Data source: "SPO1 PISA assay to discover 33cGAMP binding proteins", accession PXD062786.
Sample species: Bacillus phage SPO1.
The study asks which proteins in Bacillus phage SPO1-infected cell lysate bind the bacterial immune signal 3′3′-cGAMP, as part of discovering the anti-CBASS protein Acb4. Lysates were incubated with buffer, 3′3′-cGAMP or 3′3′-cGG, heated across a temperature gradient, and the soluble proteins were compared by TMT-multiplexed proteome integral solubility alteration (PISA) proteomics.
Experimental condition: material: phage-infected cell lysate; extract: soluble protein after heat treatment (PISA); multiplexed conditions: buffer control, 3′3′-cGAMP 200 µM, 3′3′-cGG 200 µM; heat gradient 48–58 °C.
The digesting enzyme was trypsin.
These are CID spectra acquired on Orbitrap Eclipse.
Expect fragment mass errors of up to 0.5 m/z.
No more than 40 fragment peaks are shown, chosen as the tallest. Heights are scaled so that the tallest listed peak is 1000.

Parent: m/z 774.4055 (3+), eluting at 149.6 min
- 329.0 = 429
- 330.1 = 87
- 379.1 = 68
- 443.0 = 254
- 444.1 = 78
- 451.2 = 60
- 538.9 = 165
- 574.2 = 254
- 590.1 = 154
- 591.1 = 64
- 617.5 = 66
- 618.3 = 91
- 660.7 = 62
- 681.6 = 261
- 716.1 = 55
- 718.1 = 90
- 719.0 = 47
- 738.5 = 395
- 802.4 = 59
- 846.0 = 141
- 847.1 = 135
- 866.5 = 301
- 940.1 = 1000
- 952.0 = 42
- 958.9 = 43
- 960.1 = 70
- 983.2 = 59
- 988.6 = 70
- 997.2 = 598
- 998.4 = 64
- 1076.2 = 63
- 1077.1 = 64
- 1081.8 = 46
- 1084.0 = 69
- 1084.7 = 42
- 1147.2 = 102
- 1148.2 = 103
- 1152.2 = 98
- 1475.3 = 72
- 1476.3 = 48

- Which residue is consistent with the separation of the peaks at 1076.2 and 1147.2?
  The spacing of 71.0 matches alanine (A), whose residue mass is 71.0.

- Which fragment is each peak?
  940.1: b14(2+) | 997.2: b15(2+) | 329.0: y3 | 738.5: b11(2+) | 866.5: b13(2+) | 681.6: b10(2+) | 443.0: y4 | 574.2: b8(2+) | 538.9: b7(2+) | 590.1: y5 | 846.0: y7 | 1147.2: b8 | 618.3: b3 | 718.1: y6 | 444.1: y4+i | 617.5: b9(2+) | 591.1: y5+i | 1076.2: b7 | 802.4: b12(2+) | 719.0: y6+i

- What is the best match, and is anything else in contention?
  [TMTpro]-LLSEEEAASQIQQFNPGR - high

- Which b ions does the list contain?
  b3, b7, b8, b9, b10, b11, b12, b13, b14 and b15.